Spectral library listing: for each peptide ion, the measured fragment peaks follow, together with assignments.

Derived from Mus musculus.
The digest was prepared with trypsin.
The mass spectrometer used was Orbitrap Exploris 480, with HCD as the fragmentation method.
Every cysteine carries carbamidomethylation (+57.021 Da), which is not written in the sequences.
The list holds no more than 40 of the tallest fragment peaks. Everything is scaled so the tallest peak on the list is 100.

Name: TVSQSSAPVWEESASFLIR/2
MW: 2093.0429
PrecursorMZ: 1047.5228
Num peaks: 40
110.071 10
120.081 17 imm F
129.102 8
136.076 8
169.097 7 int. AP
169.133 7 int. PV-CO
173.128 16 a2
175.119 15 y1
183.112 9 b2-H2O
197.128 7 int. PV
199.071 9 int. ES-H2O
201.123 33 b2
216.097 17 int. SQ
217.081 16 int. ES
227.103 6
229.118 9
283.140 10
288.119 13 int. ESA
298.139 10
303.130 8 int. SQS
361.184 7
390.165 9 int. SQSS
537.234 8
607.301 7
611.329 8
625.295 7
643.307 6 b7-H2O
773.318 15
793.459 11 y7
922.495 13 y8
955.482 6
956.482 7
1051.543 16 y9
1200.551 9
1237.620 29 y10
1433.743 100 y12
1487.698 6
1504.786 15 y13
1591.816 13 y14
1678.848 11 y15
Probability: 0.99

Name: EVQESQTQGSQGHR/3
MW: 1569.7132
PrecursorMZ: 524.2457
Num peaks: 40
129.066 43
129.102 33
175.119 63 y1
183.113 82
201.123 70 a2
211.108 26 b2-H2O
213.087 22
216.098 26 int. SQ
227.807 14
230.114 22 int. QT
241.083 14
258.109 30
264.137 24
327.133 14
339.167 28 b3-H2O
345.226 19
369.200 28 y3
390.206 25
396.194 22
422.161 28
431.167 21
435.711 15 y8(2+)
451.708 25
460.715 16
486.711 21
491.228 15 y9-NH3(2+)
497.264 24 y4
515.734 21
527.270 60
584.295 21 y5
602.326 14
641.311 100 y6
662.807 16 y12-H2O(2+)
663.294 17 y12-NH3(2+)
690.332 48
752.345 15 y7-NH3
769.371 38 y7
791.385 48
870.420 37 y8
920.423 21
Probability: 0.99

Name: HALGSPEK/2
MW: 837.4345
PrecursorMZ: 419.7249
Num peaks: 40
110.071 100 imm H
120.081 6
129.102 82 y1-H2O
130.086 27 y1-NH3
147.113 59 y1
157.061 10
164.118 24
175.072 6
175.091 14
175.119 27
181.110 7 a2
185.165 14
200.139 11
203.085 25
209.104 14 b2
218.150 55
221.127 11
240.136 5
258.147 7 y2-H2O
274.123 16
278.127 6
289.188 23
291.167 7
304.174 6 b3-H2O
321.168 9
349.160 14
369.228 7
373.209 8 y3
383.213 15
401.221 6
402.199 22
448.230 7 b5-H2O
466.241 10 b5
469.318 7
498.237 7
590.319 8
591.312 6
627.282 23
701.392 7 y7
740.368 14
Probability: 0.99